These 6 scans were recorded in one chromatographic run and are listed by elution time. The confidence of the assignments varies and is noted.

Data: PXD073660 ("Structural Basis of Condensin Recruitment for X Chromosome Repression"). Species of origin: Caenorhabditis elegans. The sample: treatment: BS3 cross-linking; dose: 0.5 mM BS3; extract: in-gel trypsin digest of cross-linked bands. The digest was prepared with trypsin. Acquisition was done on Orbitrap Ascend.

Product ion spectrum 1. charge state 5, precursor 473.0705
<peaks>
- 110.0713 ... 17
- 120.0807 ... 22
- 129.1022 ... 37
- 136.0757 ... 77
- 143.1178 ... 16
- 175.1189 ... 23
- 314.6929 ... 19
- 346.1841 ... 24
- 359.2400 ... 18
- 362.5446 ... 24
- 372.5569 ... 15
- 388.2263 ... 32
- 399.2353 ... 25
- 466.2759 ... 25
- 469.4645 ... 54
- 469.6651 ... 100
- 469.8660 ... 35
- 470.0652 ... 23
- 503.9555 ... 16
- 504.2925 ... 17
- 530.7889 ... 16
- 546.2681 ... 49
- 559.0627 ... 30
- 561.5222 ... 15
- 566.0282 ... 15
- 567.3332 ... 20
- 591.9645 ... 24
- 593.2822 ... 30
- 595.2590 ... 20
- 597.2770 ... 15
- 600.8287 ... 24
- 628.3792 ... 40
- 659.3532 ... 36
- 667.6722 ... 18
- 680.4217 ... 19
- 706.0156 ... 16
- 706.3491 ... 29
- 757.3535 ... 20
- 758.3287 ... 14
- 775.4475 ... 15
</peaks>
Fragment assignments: 469.67 -> precursor-NH3^5 M+1, 136.08 -> Y immonium, 469.46 -> precursor-NH3^5, 469.87 -> precursor-NH3^5 M+2, 706.35 -> b6-NH3, 600.83 -> y10++, 362.54 -> y9+++, 175.12 -> y1, 470.07 -> precursor-NH3^5 M+3, 567.33 -> y5, 680.42 -> y6, 359.24 -> y3, 504.29 -> y13+++ M+1, 110.07 -> H immonium, 503.96 -> y13+++
Match: KLSQEHKPLVDYNKLAHALR via the M+1 peak (90%)
Calculated monoisotopic mass: 2359.3124 Da | Intensity explained: 46% | Taxon: Caenorhabditis elegans | Neutral mass: 2360.316 Da (M+1 peak) | Stretches of unproven order: K1-K7, P8-V10, Y12-K14, A16-H17, A18-L19

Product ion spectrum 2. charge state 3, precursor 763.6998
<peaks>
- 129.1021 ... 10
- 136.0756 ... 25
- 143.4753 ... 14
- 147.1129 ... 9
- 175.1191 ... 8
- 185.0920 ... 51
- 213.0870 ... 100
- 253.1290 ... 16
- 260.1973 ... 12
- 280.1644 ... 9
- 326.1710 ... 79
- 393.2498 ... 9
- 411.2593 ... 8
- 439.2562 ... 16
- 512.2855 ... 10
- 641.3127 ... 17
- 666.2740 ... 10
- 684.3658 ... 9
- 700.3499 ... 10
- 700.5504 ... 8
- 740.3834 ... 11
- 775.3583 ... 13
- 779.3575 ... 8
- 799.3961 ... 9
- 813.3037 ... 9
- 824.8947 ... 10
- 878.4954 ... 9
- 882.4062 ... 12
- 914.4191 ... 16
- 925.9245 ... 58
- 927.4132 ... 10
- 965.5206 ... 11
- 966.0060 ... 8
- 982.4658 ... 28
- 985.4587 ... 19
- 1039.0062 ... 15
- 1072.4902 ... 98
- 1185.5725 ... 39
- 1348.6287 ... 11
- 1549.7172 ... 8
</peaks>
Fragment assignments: 213.09 -> b2, 1072.49 -> y10, 326.17 -> b3, 925.92 -> y17++, 185.09 -> a2, 1185.57 -> y11, 982.47 -> y18++, 136.08 -> Y immonium, 985.46 -> y9, 641.31 -> b6, 914.42 -> y8, 439.26 -> b4, 1039.01 -> y19++, 775.36 -> y14++, 882.41 -> y16++, 260.20 -> y2, 1348.63 -> y12, 740.38 -> b7, 129.10 -> y1-H2O, 512.29 -> y4, 824.89 -> y15++, 684.37 -> y6, 799.40 -> y7, 147.11 -> y1, 411.26 -> a4, 1549.72 -> y14
Match: [Delta:H(2)C(2)]-ADLLSDVSNYISADDTAHDLK (90%)
Calculated monoisotopic mass: 2288.0808 Da | Precursor error: -1.4 ppm | Intensity explained: 83% | Taxon: Caenorhabditis elegans | Neutral mass: 2288.078 Da | Stretches of unproven order: A1-D2, S8-N9, T16-A17, H18-D19

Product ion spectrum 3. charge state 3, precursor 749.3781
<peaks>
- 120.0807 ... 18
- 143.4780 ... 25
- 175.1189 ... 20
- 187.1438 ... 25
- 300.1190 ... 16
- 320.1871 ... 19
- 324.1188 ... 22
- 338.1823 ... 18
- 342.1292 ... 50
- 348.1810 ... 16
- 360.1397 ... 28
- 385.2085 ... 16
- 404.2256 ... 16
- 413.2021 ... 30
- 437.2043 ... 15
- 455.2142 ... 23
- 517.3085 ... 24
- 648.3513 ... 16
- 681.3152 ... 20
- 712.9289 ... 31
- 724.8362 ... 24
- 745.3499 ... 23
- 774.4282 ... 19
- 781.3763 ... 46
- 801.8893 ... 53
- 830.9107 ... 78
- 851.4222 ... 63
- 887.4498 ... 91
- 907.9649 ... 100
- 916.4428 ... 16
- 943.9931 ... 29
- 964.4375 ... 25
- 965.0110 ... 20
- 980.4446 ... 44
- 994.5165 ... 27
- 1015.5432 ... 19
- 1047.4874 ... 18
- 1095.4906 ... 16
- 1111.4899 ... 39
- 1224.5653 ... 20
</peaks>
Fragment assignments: 887.45 -> y15++, 830.91 -> y14++, 342.13 -> b3-H2O, 781.38 -> y13++, 980.44 -> y8, 1111.49 -> y9, 943.99 -> y16++, 360.14 -> b3, 994.52 -> y17++, 724.84 -> y12++, 517.31 -> y4, 455.21 -> b4-H2O, 681.32 -> y11++, 1224.57 -> y10, 175.12 -> y1, 338.18 -> int. LSH, 1047.49 -> y9-CH4SO, 916.44 -> y8-CH4SO, 404.23 -> y3
Match: [Acetyl]-ESTILVLSHLMSNDM[Oxidation]IQTR (65%) or [Acetyl]-ESTILVLSHLM[Oxidation]SNDMIQTR (15%)
Neutral mass: 2245.112 Da

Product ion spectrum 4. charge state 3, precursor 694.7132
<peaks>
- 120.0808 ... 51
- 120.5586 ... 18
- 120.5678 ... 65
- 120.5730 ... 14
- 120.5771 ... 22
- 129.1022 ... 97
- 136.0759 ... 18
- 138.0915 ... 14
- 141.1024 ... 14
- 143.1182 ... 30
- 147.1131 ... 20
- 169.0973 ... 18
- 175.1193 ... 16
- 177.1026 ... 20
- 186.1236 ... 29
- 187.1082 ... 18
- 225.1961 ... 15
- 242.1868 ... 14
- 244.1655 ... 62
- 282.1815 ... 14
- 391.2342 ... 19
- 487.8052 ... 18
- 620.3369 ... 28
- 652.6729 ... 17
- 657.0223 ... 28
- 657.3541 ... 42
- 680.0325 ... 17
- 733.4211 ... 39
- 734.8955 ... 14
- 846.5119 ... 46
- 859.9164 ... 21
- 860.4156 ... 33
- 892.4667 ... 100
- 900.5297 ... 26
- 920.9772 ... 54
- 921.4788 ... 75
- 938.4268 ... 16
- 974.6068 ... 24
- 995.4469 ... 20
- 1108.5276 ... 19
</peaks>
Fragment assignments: 892.47 -> y14++, 129.10 -> y1-H2O, 921.48 -> y15++ M+1, 244.17 -> y2, 920.98 -> y15++, 120.08 -> F immonium, 846.51 -> y7, 657.35 -> y16+++ M+1, 733.42 -> y6, 186.12 -> int. KG, 620.34 -> y5, 657.02 -> y16+++, 974.61 -> y8, 147.11 -> y1, 995.45 -> b8, 1108.53 -> b9, 391.23 -> y3, 487.81 -> y8++, 141.10 -> b3-H2O++, 282.18 -> b3-NH3, 242.19 -> b2
Match: IKGFDD[Carbamidomethyl]DFIKLLTQFPK (25%) or IKGFDDD[Carbamidomethyl]FIKLLTQFPK (25%) or IKGFD[Carbamidomethyl]DDFIKLLTQFPK (25%)
Neutral mass: 2081.118 Da

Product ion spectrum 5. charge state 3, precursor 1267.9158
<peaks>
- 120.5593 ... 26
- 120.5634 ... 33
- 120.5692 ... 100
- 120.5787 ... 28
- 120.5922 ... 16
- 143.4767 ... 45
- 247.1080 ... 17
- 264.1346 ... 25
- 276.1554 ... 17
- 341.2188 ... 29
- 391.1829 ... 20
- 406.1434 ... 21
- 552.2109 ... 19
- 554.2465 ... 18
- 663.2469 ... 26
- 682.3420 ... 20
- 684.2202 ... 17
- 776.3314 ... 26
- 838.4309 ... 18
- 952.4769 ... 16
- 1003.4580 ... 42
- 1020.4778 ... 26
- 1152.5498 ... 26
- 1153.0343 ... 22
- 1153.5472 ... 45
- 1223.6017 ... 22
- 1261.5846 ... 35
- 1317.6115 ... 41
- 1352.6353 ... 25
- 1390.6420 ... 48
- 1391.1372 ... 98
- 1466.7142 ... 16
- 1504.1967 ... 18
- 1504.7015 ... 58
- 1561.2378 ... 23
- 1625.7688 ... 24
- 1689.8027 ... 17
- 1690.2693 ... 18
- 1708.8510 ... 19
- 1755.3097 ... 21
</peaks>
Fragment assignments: 1391.14 -> y25++, 1504.70 -> y27++, 1153.55 -> y10, 1003.46 -> b8-NH3, 1317.61 -> y24++, 1261.58 -> precursor-H2O+++, 341.22 -> int. LNI, 776.33 -> b6-NH3, 1020.48 -> b8, 663.25 -> b5-NH3, 264.13 -> a2, 1561.24 -> y28++, 1153.03 -> y21++, 406.14 -> b3-NH3, 1755.31 -> y31++, 682.34 -> y5, 391.18 -> y3, 1708.85 -> y15, 552.21 -> b4, 554.25 -> y4, 838.43 -> y7, 1689.80 -> y30++, 276.16 -> y2, 1466.71 -> y13
Match: QYMEQLNIFDDVSSGAYMLELEAAEN[Deamidated]GVKYDEK via the M+1 peak (50%) or QYMEQLNIFDDVSSGAYMLELEAAENGVKYDEK via the M+2 peak (20%) or QYMEQLN[Deamidated]IFDDVSSGAYMLELEAAENGVKYDEK via the M+1 peak (15%)
Taxon: Caenorhabditis elegans | Neutral mass: 3800.726 Da (M+1 peak)

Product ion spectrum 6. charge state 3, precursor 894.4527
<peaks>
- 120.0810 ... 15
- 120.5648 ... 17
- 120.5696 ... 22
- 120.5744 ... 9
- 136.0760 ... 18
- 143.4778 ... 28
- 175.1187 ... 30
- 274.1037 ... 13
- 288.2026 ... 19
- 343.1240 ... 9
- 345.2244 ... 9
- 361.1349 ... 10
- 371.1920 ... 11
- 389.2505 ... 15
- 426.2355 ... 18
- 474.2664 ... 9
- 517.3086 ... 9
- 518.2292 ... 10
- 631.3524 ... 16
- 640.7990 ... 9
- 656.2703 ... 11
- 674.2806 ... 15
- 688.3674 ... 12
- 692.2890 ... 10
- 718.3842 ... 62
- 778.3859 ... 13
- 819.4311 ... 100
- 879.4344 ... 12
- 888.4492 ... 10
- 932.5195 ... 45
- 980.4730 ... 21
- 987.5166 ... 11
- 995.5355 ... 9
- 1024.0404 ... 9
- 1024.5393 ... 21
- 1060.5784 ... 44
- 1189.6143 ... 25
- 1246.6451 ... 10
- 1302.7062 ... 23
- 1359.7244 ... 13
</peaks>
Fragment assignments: 819.43 -> y7, 718.38 -> y6, 932.52 -> y8, 1060.58 -> y9, 175.12 -> y1, 1189.61 -> y10, 1302.71 -> y11, 288.20 -> y2, 136.08 -> Y immonium, 426.24 -> int. PSIQ, 631.35 -> y5, 674.28 -> b6-H2O, 389.25 -> y3, 274.10 -> b2, 688.37 -> int. PSIQYV, 371.19 -> int. LEQ, 692.29 -> b6, 361.13 -> b3, 888.45 -> precursor-H2O+++, 517.31 -> y4, 995.54 -> y17++, 343.12 -> b3-H2O
Match: TD[Carbamidomethyl]SLSMPSIQYVLEQLTSNQTLR (45%) or [Carbamidomethyl]-TDSLSMPSIQYVLEQLTSNQTLR (30%)
Neutral mass: 2680.336 Da